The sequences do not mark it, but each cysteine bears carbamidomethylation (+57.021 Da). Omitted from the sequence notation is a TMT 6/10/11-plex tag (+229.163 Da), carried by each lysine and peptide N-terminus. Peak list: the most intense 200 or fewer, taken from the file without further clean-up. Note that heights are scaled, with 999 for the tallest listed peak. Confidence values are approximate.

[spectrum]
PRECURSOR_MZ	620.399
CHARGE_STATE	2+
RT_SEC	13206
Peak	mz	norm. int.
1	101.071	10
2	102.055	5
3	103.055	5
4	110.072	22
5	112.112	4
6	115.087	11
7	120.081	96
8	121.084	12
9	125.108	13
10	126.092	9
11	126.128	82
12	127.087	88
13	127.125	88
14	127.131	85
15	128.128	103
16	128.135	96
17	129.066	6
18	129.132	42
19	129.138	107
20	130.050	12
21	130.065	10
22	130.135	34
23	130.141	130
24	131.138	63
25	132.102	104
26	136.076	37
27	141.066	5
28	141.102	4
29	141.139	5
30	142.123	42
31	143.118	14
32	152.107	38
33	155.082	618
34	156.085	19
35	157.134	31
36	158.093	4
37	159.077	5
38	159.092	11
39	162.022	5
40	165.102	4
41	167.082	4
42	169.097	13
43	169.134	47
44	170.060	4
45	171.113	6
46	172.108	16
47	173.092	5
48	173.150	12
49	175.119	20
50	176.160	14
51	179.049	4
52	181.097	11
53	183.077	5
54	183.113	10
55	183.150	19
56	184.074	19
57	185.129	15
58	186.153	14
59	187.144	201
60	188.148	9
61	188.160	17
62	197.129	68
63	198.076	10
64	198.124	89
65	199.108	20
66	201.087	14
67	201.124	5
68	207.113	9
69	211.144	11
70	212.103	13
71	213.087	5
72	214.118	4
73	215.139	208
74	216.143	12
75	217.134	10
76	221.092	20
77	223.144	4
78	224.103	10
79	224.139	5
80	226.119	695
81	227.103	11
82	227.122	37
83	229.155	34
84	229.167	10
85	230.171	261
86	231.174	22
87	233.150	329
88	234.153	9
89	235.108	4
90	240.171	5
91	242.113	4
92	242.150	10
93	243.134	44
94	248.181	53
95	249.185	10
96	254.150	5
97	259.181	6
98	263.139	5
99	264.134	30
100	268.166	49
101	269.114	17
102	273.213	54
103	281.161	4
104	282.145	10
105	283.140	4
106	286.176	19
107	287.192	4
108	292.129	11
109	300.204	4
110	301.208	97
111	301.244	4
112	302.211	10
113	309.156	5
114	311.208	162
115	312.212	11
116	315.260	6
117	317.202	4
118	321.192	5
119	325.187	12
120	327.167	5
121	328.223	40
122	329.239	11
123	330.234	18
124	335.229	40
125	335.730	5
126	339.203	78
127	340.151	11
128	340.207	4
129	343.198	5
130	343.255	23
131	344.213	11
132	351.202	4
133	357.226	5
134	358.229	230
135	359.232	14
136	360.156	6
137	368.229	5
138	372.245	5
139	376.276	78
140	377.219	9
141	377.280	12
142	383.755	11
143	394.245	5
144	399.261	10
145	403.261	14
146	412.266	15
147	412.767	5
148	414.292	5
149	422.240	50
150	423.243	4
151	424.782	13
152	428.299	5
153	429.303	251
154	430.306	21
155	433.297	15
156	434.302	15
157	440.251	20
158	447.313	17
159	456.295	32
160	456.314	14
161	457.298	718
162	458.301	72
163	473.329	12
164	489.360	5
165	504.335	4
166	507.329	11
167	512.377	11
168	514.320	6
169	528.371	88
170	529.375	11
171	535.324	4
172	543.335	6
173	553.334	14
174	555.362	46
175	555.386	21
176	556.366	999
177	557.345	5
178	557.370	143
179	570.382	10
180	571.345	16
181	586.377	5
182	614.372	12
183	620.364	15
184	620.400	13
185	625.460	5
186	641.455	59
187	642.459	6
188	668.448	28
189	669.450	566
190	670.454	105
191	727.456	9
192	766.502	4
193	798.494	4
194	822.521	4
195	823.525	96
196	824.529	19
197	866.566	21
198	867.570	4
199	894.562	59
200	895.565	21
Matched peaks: 132.102 (y1) | 233.150 (y2) | 571.345 (y6) | 301.208 (b1) | 358.229 (b2) | 457.298 (b3) | 556.366 (b4) | 669.450 (b5) | 766.502 (b6) | 823.525 (b7) | 894.562 (b8) | 215.139 (y2-H2O) | 328.223 (y3-H2O) | 399.261 (y4-H2O) | 553.334 (y6-H2O) | 273.213 (a1) | 330.234 (a2) | 429.303 (a3) | 528.371 (a4) | 641.455 (a5) | 866.566 (a8) | 620.400 (precursor^2+) | 101.071 (int(GA-CO)) | 127.087 (int(PG-CO)) | 129.066 (int(GA)) | 155.082 (int(PG)) | 157.134 (int(AL-CO)) | 183.150 (int(LP-CO)) | 185.129 (int(AL)) | 211.144 (int(LP)) | 226.119 (int(PGA)) | 242.150 (int(GAL)) | 268.166 (int(LPG)) | 286.176 (int(ALT)) | 339.203 (int(LPGA)) | 343.198 (int(GALT)) | 440.251 (int(PGALT)) | 230.171 (whole tag) | 126.128 (tag reporter) | 127.125 (tag reporter) | 127.131 (tag reporter) | 128.128 (tag reporter) | 128.135 (tag reporter) | 129.132 (tag reporter) | 129.138 (tag reporter) | 130.135 (tag reporter) | 130.141 (tag reporter) | 131.138 (tag reporter) | 156.085 (int(PG) 13C) | 216.143 (y2-H2O 13C) | 227.122 (int(PGA) 13C) | 231.174 (whole tag 13C) | 234.153 (y2 13C) | 302.211 (b1 13C) | 340.207 (int(LPGA) 13C) | 359.232 (b2 13C) | 430.306 (a3 13C) | 458.301 (b3 13C) | 529.375 (a4 13C) | 557.370 (b4 13C) | 642.459 (a5 13C) | 670.454 (b5 13C) | 824.529 (b7 13C) | 867.570 (a8 13C) | 895.565 (b8 13C)
Best hit: AGVVLPGALTL
Certainty: almost certain
Elemental formula: C55[13C]4H103N12[15N]O15
Calculated monoisotopic mass: 1238.7801 Da
Cleavages seen: 10 of 10
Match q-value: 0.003
Precursor neutral mass: 1238.783 Da
Specificity: one end was not made by the enzyme
Residues the ladder does not order: none

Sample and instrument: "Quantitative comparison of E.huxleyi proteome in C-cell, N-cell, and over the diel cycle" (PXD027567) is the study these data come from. The sample is from Emiliania huxleyi. The protein sample was treated with trypsin for digestion. Fragmentation: HCD; instrument: Q Exactive HF.